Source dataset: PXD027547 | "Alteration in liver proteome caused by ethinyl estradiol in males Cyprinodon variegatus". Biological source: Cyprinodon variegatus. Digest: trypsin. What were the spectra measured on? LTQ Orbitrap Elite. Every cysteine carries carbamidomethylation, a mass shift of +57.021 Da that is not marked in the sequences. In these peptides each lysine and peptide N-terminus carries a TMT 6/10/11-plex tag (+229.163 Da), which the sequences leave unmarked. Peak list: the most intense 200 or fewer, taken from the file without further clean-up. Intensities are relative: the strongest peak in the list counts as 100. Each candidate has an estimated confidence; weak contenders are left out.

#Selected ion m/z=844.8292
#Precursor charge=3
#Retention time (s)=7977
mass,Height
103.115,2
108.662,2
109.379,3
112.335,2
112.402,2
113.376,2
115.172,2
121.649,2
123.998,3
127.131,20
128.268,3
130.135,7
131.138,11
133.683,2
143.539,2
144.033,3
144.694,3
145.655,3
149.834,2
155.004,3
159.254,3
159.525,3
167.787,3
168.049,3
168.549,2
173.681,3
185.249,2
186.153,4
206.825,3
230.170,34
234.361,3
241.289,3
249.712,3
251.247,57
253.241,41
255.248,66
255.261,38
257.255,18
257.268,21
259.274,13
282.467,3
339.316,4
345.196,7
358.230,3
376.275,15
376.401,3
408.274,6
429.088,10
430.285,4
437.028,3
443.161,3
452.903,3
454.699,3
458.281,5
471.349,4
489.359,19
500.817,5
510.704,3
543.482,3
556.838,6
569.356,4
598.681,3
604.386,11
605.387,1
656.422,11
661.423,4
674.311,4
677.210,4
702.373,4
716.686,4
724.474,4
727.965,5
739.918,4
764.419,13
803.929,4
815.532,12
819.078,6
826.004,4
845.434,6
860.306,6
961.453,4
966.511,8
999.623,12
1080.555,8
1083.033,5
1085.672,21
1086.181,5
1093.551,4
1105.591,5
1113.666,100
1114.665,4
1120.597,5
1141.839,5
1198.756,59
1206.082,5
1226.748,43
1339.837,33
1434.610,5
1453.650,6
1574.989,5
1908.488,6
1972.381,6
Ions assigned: 376.275 y1 +K, 489.359 y2 +L, 604.386 y3 +D, 764.419 y4 +C, 966.511 y6 +TT, 1080.555 y7 +N, 345.196 b1 +D, 458.281 b2 +L, 815.532 b3 +K, 408.274 b3^2, 999.623 b5 +PS, 1113.666 b6 +N, 1226.748 b7 +L, 1339.837 b8 +L, 471.349 y2-H2O, 430.285 a2, 1085.672 a6, 1198.756 a7, 230.170 tag ion, 127.131 tag reporter, 130.135 tag reporter, 131.138 tag reporter, 605.387 y3 M+1, 1114.665 b6 M+1
Candidate sequences:
1. DLKPSNLLLNTTCDLK: 95%
PTMs: only the fixed ones; Share of listed intensity explained: 46%; Measured neutral mass: 2531.466 Da; Order not shown by the fragments: P4-S5